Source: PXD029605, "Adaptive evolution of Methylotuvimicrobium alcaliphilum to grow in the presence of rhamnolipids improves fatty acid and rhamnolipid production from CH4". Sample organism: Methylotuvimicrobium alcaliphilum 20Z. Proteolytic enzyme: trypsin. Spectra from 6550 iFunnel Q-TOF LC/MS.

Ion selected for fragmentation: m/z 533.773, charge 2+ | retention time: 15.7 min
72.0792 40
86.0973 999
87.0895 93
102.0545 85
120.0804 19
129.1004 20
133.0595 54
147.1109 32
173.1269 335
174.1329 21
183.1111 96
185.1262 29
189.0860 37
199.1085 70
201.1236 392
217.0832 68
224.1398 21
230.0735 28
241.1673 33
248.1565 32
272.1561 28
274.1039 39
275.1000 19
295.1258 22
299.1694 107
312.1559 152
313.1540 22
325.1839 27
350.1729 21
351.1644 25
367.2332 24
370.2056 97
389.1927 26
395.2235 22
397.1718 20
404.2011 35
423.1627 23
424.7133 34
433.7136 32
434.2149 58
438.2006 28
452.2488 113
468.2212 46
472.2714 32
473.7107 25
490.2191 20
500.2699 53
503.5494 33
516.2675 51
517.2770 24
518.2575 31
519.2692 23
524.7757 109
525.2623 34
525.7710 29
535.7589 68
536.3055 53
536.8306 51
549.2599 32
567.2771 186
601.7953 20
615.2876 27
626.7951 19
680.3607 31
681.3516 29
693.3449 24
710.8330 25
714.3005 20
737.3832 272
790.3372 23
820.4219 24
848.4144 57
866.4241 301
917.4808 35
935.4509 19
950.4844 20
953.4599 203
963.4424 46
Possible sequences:
- LSEGIDGFTK (prob. 99%)
Molecular formula: C47H75N11O17; Bond coverage: 9 of 9
Identified fragments:
- 86.10: imm(L/I)
- 102.05: imm(E)
- 120.08: imm(F)
- 129.10: y1-H2O
- 147.11: y1
- 173.13: a2
- 183.11: b2-H2O
- 189.09: int SE-CO
- 201.12: b2
- 217.08: int SE
- 248.16: y2
- 274.10: int SEG
- 312.16: b3-H2O
- 395.22: y3
- 424.71: y8-H2O²⁺
- 433.71: y8²⁺
- 452.25: y4
- 468.22: y9-H2O²⁺
- 472.27: a5
- 500.27: b5
- 524.78: prec-H2O²⁺
- 525.26: prec-NH3²⁺
- 549.26: y5-H2O
- 567.28: y5
- 615.29: b6
- 680.36: y6
- 737.38: y7
- 848.41: y8-H2O
- 866.42: y8
- 935.45: y9-H2O
- 953.46: y9